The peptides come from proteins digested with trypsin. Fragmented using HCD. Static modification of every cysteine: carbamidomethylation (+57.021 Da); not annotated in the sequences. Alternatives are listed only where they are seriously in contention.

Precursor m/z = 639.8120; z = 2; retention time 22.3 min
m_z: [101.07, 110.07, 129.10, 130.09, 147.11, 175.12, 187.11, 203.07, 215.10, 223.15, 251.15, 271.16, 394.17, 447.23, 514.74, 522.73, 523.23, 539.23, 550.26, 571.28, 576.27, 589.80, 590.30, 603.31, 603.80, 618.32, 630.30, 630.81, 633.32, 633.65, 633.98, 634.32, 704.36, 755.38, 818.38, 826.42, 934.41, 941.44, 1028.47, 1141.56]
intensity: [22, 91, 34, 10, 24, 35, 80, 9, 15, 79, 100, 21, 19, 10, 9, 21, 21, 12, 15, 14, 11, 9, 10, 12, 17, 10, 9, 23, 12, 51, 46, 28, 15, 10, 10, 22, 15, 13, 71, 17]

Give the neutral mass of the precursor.
1277.609 Da [(m/z − 1.00728) × 2].

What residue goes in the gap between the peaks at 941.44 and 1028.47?
The gap is 87.03, which matches serine (S), residue mass 87.03.

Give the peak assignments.
y1 +R = 175.12, y5 = 618.32, y6 +H = 755.38, y7 +A = 826.42, y8 +D = 941.44, y9 +S = 1028.47, y9(2+) = 514.74, y10 +L = 1141.56, y10(2+) = 571.28, b2 +HL = 251.15, a2 = 223.15, precursor-H2O(2+) = 630.81, internal-SD = 203.07, H immonium = 110.07

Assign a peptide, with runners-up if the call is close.
HLSDAHNISER, secure

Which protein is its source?
Zinc finger protein 131 (ZNF131, P52739), residues 438 to 448.

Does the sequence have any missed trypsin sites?
Zero missed sites.